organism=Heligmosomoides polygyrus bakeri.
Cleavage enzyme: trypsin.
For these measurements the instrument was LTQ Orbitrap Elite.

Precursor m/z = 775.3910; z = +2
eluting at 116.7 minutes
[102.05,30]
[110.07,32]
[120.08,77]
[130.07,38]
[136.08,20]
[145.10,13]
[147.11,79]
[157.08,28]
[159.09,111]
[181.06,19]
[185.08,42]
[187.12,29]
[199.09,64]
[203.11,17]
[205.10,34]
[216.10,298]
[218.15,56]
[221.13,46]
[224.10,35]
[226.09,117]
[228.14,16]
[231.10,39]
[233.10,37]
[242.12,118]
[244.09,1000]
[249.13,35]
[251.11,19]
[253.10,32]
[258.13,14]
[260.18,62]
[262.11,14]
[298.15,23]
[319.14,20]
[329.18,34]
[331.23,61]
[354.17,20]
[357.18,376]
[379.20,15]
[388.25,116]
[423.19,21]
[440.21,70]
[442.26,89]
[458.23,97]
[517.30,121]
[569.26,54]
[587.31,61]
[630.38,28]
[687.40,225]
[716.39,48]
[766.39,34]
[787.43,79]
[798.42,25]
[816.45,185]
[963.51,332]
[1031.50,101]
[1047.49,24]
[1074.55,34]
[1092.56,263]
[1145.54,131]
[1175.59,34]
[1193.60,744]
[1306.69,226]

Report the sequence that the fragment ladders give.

For precursor m/z 775.3910 and charge 2+: neutral mass 1548.767 Da.

Stepping through the y ions from the C-terminus, beginning from water plus a proton (19.018):
y1 147.11: +128.09 = K
y3 331.23: +184.12 = a gap that may be A + L/I (this step gives no order)
y4 388.25: +57.02 = G
y5 517.30: +129.05 = E
y6 630.38: +113.08 = L/I
y7 687.40: +57.02 = G
y8 816.45: +129.05 = E
y9 963.51: +147.06 = F
y10 1092.56: +129.05 = E
y11 1193.60: +101.04 = T
y12 1306.69: +113.09 = L/I
The gap from the last y ion to the whole peptide (MH+) is 243.08, which corresponds to a gap that may be D + Q, or E + N, or G + W (this step gives no order)

b fragments, read from the N-terminus, starting with one proton (1.007):
b2 244.09: +243.08 = a gap that may be D + Q, or E + N, or G + W (this step gives no order)
b3 357.18: +113.09 = L/I

That gives [gap 243.08]LTEFEGLEG[gap 184.12]K; these steps do not settle the rest. L = Leu or Ile.

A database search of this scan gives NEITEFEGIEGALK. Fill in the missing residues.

The gap of 243.08 is NE, calculated 243.086.
The gap of 184.12 is AL, calculated 184.121.
Calculated mass 1548.767 Da; observed 1548.767 Da.

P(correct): 99%
Peak labels: 102.05: imm. E, 120.08: imm. F, 147.11: y1, 216.10: a2, 226.09: b2-H2O, 231.10: int. TE, 244.09: b2, 329.18: a3, 331.23: y3, 357.18: b3, 388.25: y4, 440.21: b4-H2O, 517.30: y5, 569.26: b5-H2O, 630.38: y6, 687.40: y7, 766.39: prec-H2O 2+, 816.45: y8, 963.51: y9, 1074.55: y10-H2O, 1092.56: y10, 1175.59: y11-H2O, 1193.60: y11, 1306.69: y12